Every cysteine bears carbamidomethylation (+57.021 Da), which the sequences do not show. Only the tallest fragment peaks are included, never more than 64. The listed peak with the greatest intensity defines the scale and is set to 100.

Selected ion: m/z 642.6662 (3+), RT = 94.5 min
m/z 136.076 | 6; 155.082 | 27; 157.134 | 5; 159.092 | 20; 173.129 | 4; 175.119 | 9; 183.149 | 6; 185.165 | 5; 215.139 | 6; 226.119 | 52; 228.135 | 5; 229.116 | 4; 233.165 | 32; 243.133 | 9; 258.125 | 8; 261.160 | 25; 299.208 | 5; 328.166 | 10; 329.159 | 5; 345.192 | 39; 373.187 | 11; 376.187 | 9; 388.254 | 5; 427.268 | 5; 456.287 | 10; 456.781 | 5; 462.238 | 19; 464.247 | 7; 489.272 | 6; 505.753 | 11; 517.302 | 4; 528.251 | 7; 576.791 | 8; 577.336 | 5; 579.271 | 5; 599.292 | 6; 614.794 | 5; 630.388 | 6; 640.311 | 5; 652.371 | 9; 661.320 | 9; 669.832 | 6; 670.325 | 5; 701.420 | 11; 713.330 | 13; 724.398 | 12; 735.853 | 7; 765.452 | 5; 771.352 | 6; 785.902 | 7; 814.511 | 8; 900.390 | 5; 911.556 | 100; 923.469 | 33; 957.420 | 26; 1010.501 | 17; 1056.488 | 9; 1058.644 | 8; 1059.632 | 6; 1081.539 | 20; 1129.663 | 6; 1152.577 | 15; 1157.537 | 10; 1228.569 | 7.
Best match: LFLDVWAASPINAHTDR
Confidence: secure, 99%
Theoretical neutral mass: 1924.9795 Da
Precursor error: -1.4 ppm
Explained intensity: 36%
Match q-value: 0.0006
Protein: Response regulator (F7D13_09570, A0ABX6EHM1)
Measured neutral mass: 1924.977 Da
Residues whose order the peaks leave open: L1-F2, L3-D4, P10-I11, H14-D16
Peak assignments: 175.119 = y1 | 528.251 = y4 | 599.292 = y5 | 713.330 = y6 | 923.469 = y8 | 462.238 = y8++ | 1010.501 = y9 | 505.753 = y9++ | 1081.539 = y10 | 1152.577 = y11 | 576.791 = y11++ | 669.832 = y12++ | 261.160 = b2 | 489.272 = b4 | 373.187 = y3-H2O | 661.320 = y12-NH3++ | 233.165 = a2 | 329.159 = int WAA | 376.187 = int FLD | 159.092 = imm W

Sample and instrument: This sample is of Methylocystis hydrogenophila origin. For digestion, trypsin was used. Recorded on Q Exactive.